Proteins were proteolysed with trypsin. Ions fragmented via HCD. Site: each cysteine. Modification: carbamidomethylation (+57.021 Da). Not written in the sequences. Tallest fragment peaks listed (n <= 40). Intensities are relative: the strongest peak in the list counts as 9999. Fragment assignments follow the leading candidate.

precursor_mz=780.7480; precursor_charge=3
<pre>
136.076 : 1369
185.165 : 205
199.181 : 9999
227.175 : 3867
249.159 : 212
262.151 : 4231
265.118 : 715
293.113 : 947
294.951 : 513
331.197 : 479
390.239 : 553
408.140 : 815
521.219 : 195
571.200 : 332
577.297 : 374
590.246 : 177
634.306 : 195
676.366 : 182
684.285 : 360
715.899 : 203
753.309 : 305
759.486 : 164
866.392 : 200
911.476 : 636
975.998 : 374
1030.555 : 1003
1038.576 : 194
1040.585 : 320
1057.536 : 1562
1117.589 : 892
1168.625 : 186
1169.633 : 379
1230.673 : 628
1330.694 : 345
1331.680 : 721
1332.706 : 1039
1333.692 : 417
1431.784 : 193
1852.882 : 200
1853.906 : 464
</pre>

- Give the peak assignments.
  136.076 (imm. Y), 199.181 (a2), 227.175 (b2), 262.151 (y2), 265.118 (internal YE-CO), 293.113 (internal YE), 390.239 (b3), 408.140 (internal YED), 571.200 (internal YEDY), 577.297 (y5), 634.306 (b5), 676.366 (y6), 715.899 (y13++), 911.476 (y16++), 975.998 (y17++), 1030.555 (y9), 1057.536 (y18++), 1117.589 (y10), 1230.673 (y11)

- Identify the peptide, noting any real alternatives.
  IIYEDYISILSPKEVSLDSR, confident

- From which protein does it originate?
  Regulator of G-protein signaling 20 (RGS20, O76081), residues 313 to 332.